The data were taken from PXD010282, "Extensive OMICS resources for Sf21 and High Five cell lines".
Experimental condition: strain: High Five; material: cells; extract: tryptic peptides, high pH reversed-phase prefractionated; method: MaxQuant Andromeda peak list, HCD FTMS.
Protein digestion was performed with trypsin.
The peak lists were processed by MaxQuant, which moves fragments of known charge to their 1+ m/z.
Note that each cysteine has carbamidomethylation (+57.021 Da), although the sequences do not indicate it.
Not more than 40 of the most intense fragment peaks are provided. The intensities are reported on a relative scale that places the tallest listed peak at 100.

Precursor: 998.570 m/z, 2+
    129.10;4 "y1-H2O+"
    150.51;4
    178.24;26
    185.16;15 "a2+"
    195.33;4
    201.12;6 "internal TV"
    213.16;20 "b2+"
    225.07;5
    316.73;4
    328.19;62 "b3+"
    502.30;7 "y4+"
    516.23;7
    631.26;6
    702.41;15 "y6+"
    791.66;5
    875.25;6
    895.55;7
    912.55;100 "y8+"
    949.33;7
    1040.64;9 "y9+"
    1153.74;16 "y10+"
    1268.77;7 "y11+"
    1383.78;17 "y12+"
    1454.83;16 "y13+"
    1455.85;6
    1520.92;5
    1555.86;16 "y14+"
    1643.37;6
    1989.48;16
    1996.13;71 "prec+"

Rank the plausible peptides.
LVDLTADDLKPLTVNQIK
Conf.: near certain

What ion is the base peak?
m/z 912.55: y8+, the last 8 residues (PLTVNQIK), charge 1+.

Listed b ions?
b2 and b3.